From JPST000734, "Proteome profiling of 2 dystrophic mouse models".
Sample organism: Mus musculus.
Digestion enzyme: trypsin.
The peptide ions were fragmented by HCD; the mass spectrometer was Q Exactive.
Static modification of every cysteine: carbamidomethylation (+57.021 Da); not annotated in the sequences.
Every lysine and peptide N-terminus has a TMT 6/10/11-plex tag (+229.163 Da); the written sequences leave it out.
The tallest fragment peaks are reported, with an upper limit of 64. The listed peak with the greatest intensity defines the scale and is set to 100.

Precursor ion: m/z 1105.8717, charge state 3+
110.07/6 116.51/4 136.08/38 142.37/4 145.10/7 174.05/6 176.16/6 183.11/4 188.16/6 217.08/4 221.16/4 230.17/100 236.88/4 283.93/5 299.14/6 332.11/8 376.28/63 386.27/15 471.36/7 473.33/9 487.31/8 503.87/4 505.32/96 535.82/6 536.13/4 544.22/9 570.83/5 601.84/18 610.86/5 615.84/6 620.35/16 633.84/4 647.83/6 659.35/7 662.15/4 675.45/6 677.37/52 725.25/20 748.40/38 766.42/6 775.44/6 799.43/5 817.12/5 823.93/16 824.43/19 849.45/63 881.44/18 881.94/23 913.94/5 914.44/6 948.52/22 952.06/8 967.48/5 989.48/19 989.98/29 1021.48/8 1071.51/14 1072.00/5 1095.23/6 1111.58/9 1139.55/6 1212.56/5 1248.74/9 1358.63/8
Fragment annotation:
376.28 → y1
505.32 → y2
620.35 → y3
677.37 → y4
748.40 → y5
849.45 → y6
948.52 → y7
1111.58 → y8
386.27 → b1
1021.48 → b15++
487.31 → y2-H2O
659.35 → y4-H2O
471.36 → a2
217.08 → internal TD
332.11 → internal TDD
136.08 → Imm-Y
230.17 → tag ion
Candidate: RIM[+15.9949]FINNCSLTDDSEYYVTAGDEK [probable, 90%]
PTMs: oxidation on M3
Elemental formula: C137[13C]8H225N33[15N]2O49S2
Monoisotopic mass: 3314.5841 Da
Error: +2.8 ppm
Share of listed intensity explained: 59%
Cleavages seen: 10 of 23
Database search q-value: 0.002
Termini: one end was not made by the enzyme
Residues whose order the peaks leave open: I2-E15